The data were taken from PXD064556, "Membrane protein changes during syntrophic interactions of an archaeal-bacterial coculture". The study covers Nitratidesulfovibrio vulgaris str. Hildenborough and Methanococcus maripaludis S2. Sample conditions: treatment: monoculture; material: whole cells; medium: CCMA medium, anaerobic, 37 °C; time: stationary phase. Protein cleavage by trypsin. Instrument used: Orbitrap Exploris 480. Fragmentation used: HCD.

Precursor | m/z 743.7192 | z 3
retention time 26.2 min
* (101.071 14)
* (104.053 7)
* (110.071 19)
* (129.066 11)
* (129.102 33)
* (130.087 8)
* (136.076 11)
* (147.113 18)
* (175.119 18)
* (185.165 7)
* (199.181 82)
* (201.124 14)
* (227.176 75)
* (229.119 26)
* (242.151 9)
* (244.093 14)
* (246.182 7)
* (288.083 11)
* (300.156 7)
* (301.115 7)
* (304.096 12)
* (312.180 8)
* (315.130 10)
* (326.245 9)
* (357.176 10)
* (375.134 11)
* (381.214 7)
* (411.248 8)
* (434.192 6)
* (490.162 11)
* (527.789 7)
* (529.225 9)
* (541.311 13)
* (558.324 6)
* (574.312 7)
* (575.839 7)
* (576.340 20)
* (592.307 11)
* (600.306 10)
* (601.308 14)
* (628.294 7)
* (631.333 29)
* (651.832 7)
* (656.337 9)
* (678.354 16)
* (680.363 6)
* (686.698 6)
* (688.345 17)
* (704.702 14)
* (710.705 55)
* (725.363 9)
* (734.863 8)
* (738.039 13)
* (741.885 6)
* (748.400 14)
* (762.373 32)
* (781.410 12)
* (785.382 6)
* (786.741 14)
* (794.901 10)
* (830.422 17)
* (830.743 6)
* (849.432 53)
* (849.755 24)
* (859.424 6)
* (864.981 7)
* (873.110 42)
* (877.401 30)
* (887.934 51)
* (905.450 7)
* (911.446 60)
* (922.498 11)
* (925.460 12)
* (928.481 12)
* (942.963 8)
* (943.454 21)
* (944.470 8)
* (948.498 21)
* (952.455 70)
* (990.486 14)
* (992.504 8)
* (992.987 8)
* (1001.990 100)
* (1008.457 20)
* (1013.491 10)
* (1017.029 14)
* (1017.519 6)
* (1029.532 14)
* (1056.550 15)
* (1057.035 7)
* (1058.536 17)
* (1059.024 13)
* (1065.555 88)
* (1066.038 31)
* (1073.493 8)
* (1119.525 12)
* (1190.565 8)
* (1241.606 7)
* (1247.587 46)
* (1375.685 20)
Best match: LLVEGENVKGAEIDMGYVHR
How sure: 99%
Other candidates: none found
Mods: none | Calculated monoisotopic mass: 2228.1260 Da | Error: +4.4 ppm | Cleavages seen: 18 of 19 | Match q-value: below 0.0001 | Source protein: Energy conserving hydrogenase A large subunit (ehaO, Q6LX90) | Measured neutral mass: 2228.136 Da | Stretches of unproven order: N7-V8
Peak labels: 1001.990 y18++, 199.181 a2, 227.176 b2, 952.455 y17++, 887.934 y16++, 1247.587 y11, 762.373 y6, 877.401 y7, 631.333 y5, 229.119 internal-VE, 943.454 y17-H2O++, 1375.685 y12, 110.071 immonium H, 175.119 y1, 688.345 y12++, 1058.536 y19++, 201.124 internal-VE-CO, 990.486 y8, 101.071 internal-GA-CO, 244.093 internal-EN, 738.039 precursor-NH3+++, 1119.525 y9, 304.096 internal-DMG, 136.076 immonium Y, 129.066 internal-GA, 794.901 y14++, 326.245 b3, 411.248 y3, 992.987 y18-H2O++, 1190.565 y10, 312.180 y2, 301.115 internal-GEN, 104.053 immonium M, 574.312 y4, 859.424 y15++